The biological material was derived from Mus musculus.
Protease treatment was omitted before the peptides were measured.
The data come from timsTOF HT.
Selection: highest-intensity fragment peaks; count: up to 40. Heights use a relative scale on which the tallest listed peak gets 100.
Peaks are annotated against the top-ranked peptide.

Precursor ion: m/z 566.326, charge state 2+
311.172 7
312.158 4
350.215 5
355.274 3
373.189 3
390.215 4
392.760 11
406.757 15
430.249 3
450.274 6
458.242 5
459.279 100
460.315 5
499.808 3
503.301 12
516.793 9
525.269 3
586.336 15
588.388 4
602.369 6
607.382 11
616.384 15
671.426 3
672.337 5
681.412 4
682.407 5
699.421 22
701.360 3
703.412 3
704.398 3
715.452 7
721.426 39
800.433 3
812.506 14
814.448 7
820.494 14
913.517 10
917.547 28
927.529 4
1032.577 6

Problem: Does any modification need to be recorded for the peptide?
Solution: No, none.

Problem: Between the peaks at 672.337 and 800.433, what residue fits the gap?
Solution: The gap is 128.096, which matches lysine (K), residue mass 128.095.

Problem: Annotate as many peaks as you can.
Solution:
* 459.28 = y8^2
* 721.43 = y6
* 917.55 = y8
* 699.42 = int PVNFKL
* 586.34 = int PVNFK
* 820.49 = y7
* 503.30 = int NFKL
* 607.38 = y5
* 913.52 = b8
* 516.79 = y9^2
* 311.17 = int PVN
* 450.27 = y8-H2O^2
* 1032.58 = y9
* 460.32 = y4
* 672.34 = b6
* 458.24 = int PVNF
* 390.22 = int NFK
* 312.16 = b3
* 703.41 = y6-H2O
* 800.43 = b7
* 704.40 = y6-NH3
* 355.27 = int KLL
* 525.27 = b5

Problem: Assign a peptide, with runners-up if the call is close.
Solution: VDPVNFKLLS
Estimated confidence: 99%
Runners-up: none close

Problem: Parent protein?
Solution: Hemoglobin subunit zeta (Hbz, P06467), residues 94 to 103 (shared; other genes: 9).